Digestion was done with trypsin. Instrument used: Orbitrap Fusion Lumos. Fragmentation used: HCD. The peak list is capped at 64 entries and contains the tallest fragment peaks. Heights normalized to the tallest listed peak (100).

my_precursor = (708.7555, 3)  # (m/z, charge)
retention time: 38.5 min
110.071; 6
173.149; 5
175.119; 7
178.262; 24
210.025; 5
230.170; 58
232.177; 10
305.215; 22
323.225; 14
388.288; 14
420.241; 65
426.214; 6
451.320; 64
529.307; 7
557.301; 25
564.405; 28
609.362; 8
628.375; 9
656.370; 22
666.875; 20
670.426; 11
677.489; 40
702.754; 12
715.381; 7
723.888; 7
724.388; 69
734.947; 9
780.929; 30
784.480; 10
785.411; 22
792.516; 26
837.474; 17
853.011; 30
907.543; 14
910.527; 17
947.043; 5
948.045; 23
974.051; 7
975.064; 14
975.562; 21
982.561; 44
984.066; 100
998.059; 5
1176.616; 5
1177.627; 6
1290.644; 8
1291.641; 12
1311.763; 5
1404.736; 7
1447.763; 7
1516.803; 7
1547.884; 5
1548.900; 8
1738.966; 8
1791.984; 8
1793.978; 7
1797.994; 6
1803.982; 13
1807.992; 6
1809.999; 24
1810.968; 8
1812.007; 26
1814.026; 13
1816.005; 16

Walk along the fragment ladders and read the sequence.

The neutral mass of the precursor (m/z 708.7555, 3+) is 2123.245 Da.

The y ladder begins at 19.018 (water plus a proton) and is read from the C-terminus:
y1 451.320: +432.302 = K(+304.21)
y2 564.405: +113.085 = L/I
y3 677.489: +113.084 = L/I
y4 792.516: +115.027 = D
y5 907.543: +115.027 = D
MH+ - last y ion: 1216.71 = an open gap

b series read N-terminus first; origin at a proton (1.007):
b1 420.241: +419.234 = D with the terminal +304.21
b2 557.301: +137.060 = H
b3 656.370: +99.069 = V
b4 785.411: +129.041 = E
b(n) 1447.763: +662.352 = an open gap
(MH+ - H2O) less the final b ion: 658.48 = an open gap

Joining the ladders at b 785.411 and y 907.543: 432.31 = K(+304.21)

Match = (tmtpro)-DHVEK(tmtpro)DDIIK(tmtpro), mass (calc.) = 2123.241 Da. Note that the steps do not separate L from I.

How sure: confident
Ion assignments: y1 at 451.320, y2 at 564.405, y3 at 677.489, y4 at 792.516, y5 at 907.543, y6++ at 670.426, y7++ at 734.947, y8++ at 784.480, y9++ at 853.011, b1 at 420.241, b2 at 557.301, b3 at 656.370, b4 at 785.411, b5++ at 609.362, b6++ at 666.875, b7 at 1447.763, b7++ at 724.388, b8++ at 780.929, b9++ at 837.474, b7-H2O++ at 715.381, a2 at 529.307, a3 at 628.375, precursor-H2O+++ at 702.754, imm. H at 110.071, whole tag at 305.215